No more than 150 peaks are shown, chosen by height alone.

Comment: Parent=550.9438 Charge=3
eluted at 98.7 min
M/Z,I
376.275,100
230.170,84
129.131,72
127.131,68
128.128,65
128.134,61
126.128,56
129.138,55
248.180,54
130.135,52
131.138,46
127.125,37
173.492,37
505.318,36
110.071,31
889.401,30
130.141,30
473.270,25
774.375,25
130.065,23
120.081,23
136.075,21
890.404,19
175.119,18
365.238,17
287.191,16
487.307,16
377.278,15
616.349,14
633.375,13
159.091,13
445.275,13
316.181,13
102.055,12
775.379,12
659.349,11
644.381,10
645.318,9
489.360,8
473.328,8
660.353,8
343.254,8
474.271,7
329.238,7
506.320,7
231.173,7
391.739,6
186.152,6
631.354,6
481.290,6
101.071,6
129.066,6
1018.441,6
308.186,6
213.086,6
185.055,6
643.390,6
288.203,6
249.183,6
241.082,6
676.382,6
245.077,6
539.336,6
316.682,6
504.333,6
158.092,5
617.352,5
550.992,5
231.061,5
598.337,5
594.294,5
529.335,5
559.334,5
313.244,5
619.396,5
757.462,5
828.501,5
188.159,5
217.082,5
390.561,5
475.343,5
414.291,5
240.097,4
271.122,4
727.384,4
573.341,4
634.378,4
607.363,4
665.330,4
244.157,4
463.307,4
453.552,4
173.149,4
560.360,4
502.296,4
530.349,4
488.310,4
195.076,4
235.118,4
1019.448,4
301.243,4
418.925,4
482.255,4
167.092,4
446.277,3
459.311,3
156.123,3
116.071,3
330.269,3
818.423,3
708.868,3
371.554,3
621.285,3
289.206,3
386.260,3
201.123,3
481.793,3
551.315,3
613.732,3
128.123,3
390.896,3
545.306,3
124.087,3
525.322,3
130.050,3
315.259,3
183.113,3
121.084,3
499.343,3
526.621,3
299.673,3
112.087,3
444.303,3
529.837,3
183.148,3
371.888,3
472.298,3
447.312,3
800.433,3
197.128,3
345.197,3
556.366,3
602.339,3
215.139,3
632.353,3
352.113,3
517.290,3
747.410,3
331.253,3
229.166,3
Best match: [+229.1629]-GWWDDEQEK[+229.1629]
Assignment confidence: high
PTMs: a TMT 6/10/11-plex tag on the N-terminus and a TMT 6/10/11-plex tag on K9
Elemental formula: C69[13C]8H109N15[15N]2O23
Theoretical neutral mass: 1649.8091 Da
Mass error: +0.3 ppm
Share of listed intensity explained: 62%
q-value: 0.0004
Residues the ladder does not order: none
Peak annotations:
101.071,imm. Q
102.055,imm. E
126.128,reporter
127.125,reporter
127.131,reporter
128.123,reporter
128.128,reporter
128.134,reporter
129.131,reporter
129.138,reporter
130.135,reporter
130.141,reporter
131.138,reporter
159.091,imm. W
230.170,intact tag
231.173,intact tag 13C
244.157,y2-18^2
287.191,b1
308.186,y3-18^2
376.275,y1
377.278,y1 13C
445.275,a2
446.277,a2 13C
473.270,b2
474.271,b2 13C
487.307,y2-18
488.310,y2-18 13C
505.318,y2
506.320,y2 13C
616.349,y3-17
617.352,y3-17 13C
631.354,a3
632.353,a3 13C
633.375,y3
634.378,y3 13C
659.349,b3
660.353,b3 13C
774.375,b4
775.379,b4 13C
889.401,b5
890.404,b5 13C
1018.441,b6
1019.448,b6 13C

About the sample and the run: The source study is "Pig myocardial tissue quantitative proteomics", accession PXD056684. This one is from Sus scrofa domesticus. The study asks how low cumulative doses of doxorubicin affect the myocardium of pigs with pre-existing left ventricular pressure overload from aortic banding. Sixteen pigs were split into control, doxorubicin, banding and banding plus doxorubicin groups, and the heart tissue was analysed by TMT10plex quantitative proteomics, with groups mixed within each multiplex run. Conditions of this sample: strain: Large White; material: myocardial tissue. enzyme=trypsin. Acquisition: HCD on Orbitrap Fusion.